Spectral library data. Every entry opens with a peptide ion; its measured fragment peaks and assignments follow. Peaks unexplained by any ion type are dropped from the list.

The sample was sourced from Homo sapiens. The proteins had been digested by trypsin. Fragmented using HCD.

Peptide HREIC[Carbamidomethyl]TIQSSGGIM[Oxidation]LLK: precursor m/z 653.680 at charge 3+
101.071 24 Imm-Q
110.071 48 Imm-H
129.102 26 y1-H2O
130.086 15 y1-NH3
147.112 33 y1
187.143 15 y3^2
294.166 22 b2
348.665 62 b5^2
390.183 80 b6-H2O^2
399.188 100 b6^2
446.726 12 b7-H2O^2
455.730 26 b7^2
516.278 14 y10-H2O^2
519.759 21 b8^2
520.315 10 y4
536.291 21 b4
683.443 24 y7-CH4SO
696.322 23 b5
747.441 35 y7
769.375 21 a6
770.473 23 y8-CH4SO
779.358 75 b6-H2O
797.369 69 b6
834.473 37 y8
857.506 53 y9-CH4SO
882.457 50 a7
910.453 70 b7
921.504 94 y9
985.562 21 y10-CH4SO
1032.538 37 y10-NH3
1038.511 18 b8
1049.561 35 y10
How sure: 90%

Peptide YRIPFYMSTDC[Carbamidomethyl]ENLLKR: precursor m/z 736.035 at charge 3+
102.056 34 Imm-E
104.054 38 Imm-M
120.082 23 Imm-F
133.044 25 Imm-C(cam)
136.077 100 Imm-Y
175.120 39 y1
303.148 12 b2-NH3
303.216 14 y2
320.173 11 b2
416.301 21 y3
420.726 10 b6^2
433.260 19 b3
466.758 19 y7^2
486.245 12 b7^2
524.273 12 y8^2
574.792 13 y9^2
618.309 18 y10^2
643.430 21 y5
649.387 10 a5
677.382 65 b5
730.367 11 prec-NH3^3
772.473 23 y6
812.451 12 a6
840.446 77 b6
932.506 33 y7
971.488 31 b7
1030.526 10 a8
1047.536 35 y8
1058.531 15 b8
1148.584 19 y9
1235.614 36 y10
1274.594 17 b10
How sure: 99%